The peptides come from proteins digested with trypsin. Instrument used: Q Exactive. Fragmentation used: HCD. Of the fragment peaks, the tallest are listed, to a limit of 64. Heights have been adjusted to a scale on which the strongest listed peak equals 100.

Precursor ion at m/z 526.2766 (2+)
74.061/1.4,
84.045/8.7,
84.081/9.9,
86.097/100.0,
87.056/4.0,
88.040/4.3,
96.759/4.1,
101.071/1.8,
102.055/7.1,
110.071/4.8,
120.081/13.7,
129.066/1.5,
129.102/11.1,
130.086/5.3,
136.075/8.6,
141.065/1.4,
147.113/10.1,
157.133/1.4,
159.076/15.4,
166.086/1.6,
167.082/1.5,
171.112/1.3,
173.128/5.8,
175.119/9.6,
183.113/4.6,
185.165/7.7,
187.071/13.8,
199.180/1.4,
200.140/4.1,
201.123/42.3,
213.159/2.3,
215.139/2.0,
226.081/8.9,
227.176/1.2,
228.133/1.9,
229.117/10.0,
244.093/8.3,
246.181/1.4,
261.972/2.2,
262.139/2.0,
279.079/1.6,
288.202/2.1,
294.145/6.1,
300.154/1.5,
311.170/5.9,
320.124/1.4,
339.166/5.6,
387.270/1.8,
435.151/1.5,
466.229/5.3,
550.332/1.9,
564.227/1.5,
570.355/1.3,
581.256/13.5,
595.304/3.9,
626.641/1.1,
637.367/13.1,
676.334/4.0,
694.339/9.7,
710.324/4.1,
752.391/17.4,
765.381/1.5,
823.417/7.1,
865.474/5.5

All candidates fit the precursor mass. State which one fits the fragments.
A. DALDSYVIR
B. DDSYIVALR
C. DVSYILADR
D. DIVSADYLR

The answer is DALDSYVIR, option A.

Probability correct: 0.99
Fragment annotation: 175.119 y1; 288.202 y2; 387.270 y3; 550.332 y4; 637.367 y5; 752.391 y6; 865.474 y7; 187.071 b2; 300.154 b3; 88.040 a1; 159.076 a2; 185.165 internal VI-CO; 201.123 internal LD-CO; 213.159 internal VI; 229.117 internal LD; 86.097 imm(L/I); 136.075 imm(Y)